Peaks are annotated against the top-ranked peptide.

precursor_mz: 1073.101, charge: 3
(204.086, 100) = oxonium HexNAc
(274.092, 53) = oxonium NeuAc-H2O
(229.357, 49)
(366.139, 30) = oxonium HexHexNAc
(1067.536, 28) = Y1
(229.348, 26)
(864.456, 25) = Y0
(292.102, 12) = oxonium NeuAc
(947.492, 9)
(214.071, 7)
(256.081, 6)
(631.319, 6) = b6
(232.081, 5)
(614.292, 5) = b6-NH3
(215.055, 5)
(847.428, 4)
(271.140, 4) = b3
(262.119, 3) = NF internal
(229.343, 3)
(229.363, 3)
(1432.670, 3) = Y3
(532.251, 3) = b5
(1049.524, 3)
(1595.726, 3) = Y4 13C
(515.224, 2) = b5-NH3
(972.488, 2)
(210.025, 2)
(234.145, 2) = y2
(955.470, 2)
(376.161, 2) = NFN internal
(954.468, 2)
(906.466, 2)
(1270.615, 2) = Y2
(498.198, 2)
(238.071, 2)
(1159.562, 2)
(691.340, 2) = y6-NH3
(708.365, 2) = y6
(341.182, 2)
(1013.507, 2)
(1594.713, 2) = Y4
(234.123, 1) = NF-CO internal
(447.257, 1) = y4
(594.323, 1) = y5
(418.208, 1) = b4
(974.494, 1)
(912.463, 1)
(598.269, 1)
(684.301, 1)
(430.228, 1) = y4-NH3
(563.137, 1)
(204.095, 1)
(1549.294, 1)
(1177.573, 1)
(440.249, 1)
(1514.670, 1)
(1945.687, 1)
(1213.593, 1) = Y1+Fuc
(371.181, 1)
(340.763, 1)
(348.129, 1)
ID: GVNFN(HexNAc4Hex5Fuc1NeuAc2)VSK picked at isotope +2
Chance of being right: 0.90
Molecular formula: C128H207N17O77
Share of listed intensity explained: 66%
Bond coverage: 5 of 7
Neutral mass: 3216.281 Da (M+2 peak)
Stretches of unproven order: G1-V2, S7-K8

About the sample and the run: organism=Sus scrofa domesticus. Sample details: extract: excised 1D gel band, in-gel trypsin digest. The protein sample was treated with trypsin for digestion. MS used: Orbitrap Exploris 240.